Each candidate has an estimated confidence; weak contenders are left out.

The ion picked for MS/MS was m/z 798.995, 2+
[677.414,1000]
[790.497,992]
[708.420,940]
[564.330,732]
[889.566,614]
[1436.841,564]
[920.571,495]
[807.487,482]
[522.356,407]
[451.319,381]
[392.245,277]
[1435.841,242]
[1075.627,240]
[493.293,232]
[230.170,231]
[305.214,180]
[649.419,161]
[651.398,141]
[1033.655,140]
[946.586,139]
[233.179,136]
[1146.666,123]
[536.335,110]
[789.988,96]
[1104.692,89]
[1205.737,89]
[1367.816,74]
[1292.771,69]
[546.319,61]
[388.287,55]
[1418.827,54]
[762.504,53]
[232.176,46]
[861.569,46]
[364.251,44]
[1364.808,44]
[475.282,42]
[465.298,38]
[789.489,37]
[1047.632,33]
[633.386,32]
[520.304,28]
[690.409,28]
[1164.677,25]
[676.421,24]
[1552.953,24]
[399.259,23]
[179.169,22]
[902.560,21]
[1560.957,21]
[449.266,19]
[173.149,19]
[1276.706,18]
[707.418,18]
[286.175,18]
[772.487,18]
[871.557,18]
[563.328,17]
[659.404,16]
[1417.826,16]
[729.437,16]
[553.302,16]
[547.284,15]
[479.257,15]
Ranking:
1) (tmtpro)-STAILVGEAK(tmtpro) (firm)
Mods: a TMTpro tag on the N-terminus and a TMTpro tag on K10
Molecular formula: C59[13C]14H127N13[15N]4O21
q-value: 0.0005
Measured neutral mass: 1595.975 Da
Fragment ions: {"int(TAI)": 286.18, "whole tag": 305.21, "a1": 364.25, "b1": 392.25, "int(TAIL)": 399.26, "y1": 451.32, "a2": 465.30, "b2-H2O": 475.28, "b2": 493.29, "y2": 522.36, "a3": 536.34, "b3-H2O": 546.32, "b3": 564.33, "y3-H2O": 633.39, "a4": 649.42, "y3": 651.40, "b4-H2O": 659.40, "b4": 677.41, "y4-H2O": 690.41, "y4": 708.42, "a5": 762.50, "b5-H2O": 772.49, "parent-H2O²⁺": 789.99, "b5": 790.50, "y5": 807.49, "a6": 861.57, "b6-H2O": 871.56, "b6": 889.57, "y6-H2O": 902.56, "y6": 920.57, "b7": 946.59, "y7": 1033.66, "a8": 1047.63, "b8": 1075.63, "y8": 1104.69, "b9": 1146.67, "y9": 1205.74}

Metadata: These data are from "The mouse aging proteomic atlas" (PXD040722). The sample was prepared from Mus musculus. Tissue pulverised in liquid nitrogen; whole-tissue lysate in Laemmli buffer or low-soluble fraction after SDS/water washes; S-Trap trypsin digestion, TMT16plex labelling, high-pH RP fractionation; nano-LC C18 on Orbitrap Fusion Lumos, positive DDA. Sample conditions: strain: C57BL/6J; genotype: wild type; mixed in run: ages 6, 15, 24 and 30 months. Enzymatic digestion was performed using trypsin. The mass spectrometer used for acquisition was Orbitrap Fusion Lumos.